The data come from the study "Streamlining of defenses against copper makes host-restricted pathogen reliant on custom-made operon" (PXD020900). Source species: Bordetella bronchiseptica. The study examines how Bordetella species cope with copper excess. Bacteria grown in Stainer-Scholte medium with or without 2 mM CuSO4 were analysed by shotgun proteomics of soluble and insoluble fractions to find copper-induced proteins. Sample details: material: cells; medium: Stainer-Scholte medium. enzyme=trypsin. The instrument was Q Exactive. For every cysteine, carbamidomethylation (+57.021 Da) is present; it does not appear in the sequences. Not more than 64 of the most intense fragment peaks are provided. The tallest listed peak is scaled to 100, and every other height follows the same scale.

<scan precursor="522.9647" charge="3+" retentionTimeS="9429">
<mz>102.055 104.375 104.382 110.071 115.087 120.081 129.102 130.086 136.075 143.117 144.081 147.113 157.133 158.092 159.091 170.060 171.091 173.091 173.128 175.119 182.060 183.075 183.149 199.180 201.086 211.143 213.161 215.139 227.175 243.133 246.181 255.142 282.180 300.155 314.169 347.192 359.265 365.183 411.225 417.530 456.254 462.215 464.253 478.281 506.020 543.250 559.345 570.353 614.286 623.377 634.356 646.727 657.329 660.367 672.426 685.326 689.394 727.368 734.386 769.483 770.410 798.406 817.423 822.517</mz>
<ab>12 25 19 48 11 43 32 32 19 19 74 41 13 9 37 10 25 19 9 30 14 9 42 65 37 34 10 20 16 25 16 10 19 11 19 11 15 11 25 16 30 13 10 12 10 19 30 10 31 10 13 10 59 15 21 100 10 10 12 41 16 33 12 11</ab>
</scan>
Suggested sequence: AERGEAALPLAELVK [almost certain, 99%]
Mods: none; Intensity explained: 43%; Protein: ADP-L-glycero-D-manno-heptose-6-epimerase (hldD, Q7WGU9); Precursor neutral mass: 1565.872 Da; Order not fixed by the main ion series: A1-E2, R3-E5, A11-E12
Peak identities: 147.113 y1, 246.181 y2, 359.265 y3, 559.345 y5, 672.426 y6, 769.483 y7, 201.086 b2, 543.250 b5, 614.286 b6, 685.326 b7, 798.406 b8, 129.102 y1-H2O, 130.086 y1-NH3, 183.075 b2-H2O, 173.091 a2, 657.329 a7, 770.410 a8, 282.180 ALP internal, 314.169 LAE internal, 411.225 PLAE internal, 623.377 PLAELV internal, 102.055 Imm-E